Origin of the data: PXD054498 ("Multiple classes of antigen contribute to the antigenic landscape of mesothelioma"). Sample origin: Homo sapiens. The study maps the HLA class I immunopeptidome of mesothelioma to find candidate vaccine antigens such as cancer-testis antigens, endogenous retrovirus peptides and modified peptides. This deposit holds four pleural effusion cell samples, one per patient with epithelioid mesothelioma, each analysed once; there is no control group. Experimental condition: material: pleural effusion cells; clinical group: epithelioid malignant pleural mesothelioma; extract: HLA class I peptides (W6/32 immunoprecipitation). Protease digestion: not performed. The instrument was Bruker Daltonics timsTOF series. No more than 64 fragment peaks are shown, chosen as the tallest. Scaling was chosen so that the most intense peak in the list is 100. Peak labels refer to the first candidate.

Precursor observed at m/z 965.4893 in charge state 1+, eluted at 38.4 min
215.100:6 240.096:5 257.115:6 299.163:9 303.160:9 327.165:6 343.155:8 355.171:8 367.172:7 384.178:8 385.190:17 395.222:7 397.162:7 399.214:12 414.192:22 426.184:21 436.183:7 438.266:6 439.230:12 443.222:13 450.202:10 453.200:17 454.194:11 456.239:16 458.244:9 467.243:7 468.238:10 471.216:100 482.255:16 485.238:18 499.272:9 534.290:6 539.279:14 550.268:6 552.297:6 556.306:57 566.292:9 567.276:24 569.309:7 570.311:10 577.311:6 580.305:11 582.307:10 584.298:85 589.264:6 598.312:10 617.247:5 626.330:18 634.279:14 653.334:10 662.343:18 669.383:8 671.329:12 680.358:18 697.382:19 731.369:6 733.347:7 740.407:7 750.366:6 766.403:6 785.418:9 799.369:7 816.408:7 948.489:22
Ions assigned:
215.100 → b2
299.163 → internal VAQ
397.162 → b4-NH3
414.192 → b4
443.222 → a5
453.200 → b5-H2O
454.194 → b5-NH3
471.216 → b5
534.290 → y5-H2O
552.297 → y5
556.306 → a6
566.292 → b6-H2O
567.276 → b6-NH3
584.298 → b6
662.343 → y6-H2O
669.383 → a7
680.358 → y6
697.382 → b7
766.403 → b8-H2O
Proposed sequence: DVAQGILSY
Probability: 99%
Mods: none
Molecular formula: C43H68N10O15
Precursor mass error: -4.7 ppm
Cleavages seen: 6 of 8
Source protein: Granzyme H (GZMH, P20718)
Organism: Homo sapiens
Residues the ladder does not order: D1-V2, S8-Y9